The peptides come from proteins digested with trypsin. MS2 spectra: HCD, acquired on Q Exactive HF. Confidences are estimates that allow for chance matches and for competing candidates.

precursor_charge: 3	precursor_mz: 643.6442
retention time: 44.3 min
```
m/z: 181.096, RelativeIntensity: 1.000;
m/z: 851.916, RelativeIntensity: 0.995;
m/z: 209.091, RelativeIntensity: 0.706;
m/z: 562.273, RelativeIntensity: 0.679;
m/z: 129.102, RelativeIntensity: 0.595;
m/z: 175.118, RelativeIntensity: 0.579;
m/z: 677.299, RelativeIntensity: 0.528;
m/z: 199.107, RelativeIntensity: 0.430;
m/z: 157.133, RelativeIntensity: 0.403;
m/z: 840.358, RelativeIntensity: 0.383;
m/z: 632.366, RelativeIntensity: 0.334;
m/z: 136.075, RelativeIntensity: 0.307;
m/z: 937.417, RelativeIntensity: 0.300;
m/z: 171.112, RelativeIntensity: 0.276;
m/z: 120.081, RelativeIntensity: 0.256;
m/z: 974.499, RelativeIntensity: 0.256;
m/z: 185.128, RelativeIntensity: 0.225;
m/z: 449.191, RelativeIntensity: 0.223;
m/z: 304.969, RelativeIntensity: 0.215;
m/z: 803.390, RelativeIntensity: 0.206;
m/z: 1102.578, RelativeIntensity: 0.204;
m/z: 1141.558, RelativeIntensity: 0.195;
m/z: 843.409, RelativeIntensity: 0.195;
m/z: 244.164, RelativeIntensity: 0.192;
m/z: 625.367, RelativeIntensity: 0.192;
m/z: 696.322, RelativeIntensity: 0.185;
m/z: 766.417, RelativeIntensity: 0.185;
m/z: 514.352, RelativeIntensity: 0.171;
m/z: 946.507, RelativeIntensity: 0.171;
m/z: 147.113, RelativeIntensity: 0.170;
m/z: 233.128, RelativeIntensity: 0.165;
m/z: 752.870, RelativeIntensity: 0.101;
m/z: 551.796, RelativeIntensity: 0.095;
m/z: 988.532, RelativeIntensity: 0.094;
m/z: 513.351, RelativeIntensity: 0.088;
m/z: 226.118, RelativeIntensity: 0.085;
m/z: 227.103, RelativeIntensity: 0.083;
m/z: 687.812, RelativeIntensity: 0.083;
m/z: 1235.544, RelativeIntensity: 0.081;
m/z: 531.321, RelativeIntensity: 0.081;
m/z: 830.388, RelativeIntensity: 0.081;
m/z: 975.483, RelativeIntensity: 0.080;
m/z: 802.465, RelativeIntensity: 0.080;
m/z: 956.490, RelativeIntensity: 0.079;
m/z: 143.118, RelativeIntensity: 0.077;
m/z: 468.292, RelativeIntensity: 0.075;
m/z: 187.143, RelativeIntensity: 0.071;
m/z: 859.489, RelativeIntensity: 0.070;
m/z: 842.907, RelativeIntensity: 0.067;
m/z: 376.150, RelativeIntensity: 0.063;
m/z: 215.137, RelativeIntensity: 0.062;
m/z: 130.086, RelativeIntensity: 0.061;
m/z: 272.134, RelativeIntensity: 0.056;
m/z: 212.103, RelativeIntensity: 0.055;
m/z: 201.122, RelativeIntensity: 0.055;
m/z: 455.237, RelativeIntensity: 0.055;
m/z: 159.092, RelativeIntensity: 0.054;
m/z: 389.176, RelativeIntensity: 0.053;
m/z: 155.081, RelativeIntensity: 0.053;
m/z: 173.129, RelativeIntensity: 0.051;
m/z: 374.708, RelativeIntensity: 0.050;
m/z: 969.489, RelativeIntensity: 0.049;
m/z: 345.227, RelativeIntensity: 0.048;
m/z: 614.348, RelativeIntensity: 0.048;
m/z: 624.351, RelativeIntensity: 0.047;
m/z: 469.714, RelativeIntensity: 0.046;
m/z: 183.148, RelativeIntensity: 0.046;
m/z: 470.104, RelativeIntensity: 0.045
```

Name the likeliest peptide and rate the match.
EPPTIRPNSPYDLC(+57.02)NR (prob. 0.99)

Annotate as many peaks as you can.
136.075	Imm-Y
175.118	y1
187.143	internal TI-CO
199.107	a2
209.091	b2-H2O
212.103	internal PN
215.137	internal TI
227.103	b2
272.134	y2-NH3
376.150	internal PYD
449.191	y3
455.237	internal RPNS
468.292	internal PTIR
562.273	y4
677.299	y5
687.812	y11-NH3^2+
696.322	y11^2+
752.870	y12^2+
803.390	y13^2+
840.358	y6
842.907	y14-H2O^2+
843.409	y14-NH3^2+
851.916	y14^2+
937.417	y7
974.499	b9-H2O
975.483	b9-NH3
1235.544	y10

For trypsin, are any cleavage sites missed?
The peptide contains none.

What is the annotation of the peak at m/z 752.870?
At m/z 752.870 the ion is y12^2+, which denotes the last 12 residues (IRPNSPYDLCNR), charge 2+.

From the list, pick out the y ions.
y1, y3, y4, y5, y6, y7, y10, y11, y12, y13 and y14.